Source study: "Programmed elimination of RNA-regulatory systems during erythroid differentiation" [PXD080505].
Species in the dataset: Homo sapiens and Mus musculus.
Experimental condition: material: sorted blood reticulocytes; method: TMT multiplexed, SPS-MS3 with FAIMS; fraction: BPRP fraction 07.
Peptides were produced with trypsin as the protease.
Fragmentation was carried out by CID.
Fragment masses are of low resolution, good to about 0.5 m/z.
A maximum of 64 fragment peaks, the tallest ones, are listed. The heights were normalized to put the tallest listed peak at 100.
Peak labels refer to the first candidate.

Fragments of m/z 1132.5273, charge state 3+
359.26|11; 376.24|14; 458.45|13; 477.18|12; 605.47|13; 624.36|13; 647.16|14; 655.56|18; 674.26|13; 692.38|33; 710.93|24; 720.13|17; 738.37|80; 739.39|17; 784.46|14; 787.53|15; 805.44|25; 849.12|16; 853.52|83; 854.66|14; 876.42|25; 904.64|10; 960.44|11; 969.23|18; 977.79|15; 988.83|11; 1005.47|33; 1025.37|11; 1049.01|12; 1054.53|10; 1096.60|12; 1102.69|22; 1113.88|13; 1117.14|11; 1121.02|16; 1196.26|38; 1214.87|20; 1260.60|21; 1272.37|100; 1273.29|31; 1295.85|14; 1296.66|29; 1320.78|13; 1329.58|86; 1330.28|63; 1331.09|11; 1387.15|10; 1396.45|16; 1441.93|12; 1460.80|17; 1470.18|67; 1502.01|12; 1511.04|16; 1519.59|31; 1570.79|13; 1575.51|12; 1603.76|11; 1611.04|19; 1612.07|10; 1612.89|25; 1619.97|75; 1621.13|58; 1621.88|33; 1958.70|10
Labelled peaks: 376.24 = y1 +K(tmt); 477.18 = y2 +T; 624.36 = y3 +F; 738.37 = y4 +N; 853.52 = y5 +D; 1025.37 = y7 +GD; 655.56 = y9++ +RQ; 784.46 = y11++ +EE; 849.12 = y12++ +E; 977.79 = y14++ +EE; 1196.26 = y17++ +FC(cam)E; 1260.60 = y18++ +E; 1295.85 = y19++ +A; 1396.45 = y21++ +SL; 1519.59 = y23++ +VF; 692.38 = b4; 805.44 = b5 +L; 876.42 = b6 +A; 1005.47 = b7 +E; 1570.79 = b11; 1214.87 = b18++; 1272.37 = b19++ +D; 1329.58 = b20++ +D; 674.26 = b4-H2O; 359.26 = b1 or y1-NH3; 739.39 = y4 iso1; 854.66 = y5 iso1
Ranked matches:
#1 (tmt)-EVFSLAEFC(cam)EEEEEERQGDDNFTK(tmt) - confident
Chemical formula: C140[13C]8H221N33[15N]2O54S | Theoretical neutral mass: 3394.5553 Da | Error: +1.4 ppm | Matched intensity: 50% | Cleavages seen: 18 of 23 | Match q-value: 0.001 | Protein match: Protein FAM114A2 (Fam114a2, Q8VE88) | Species: Mus musculus | Neutral mass: 3394.560 Da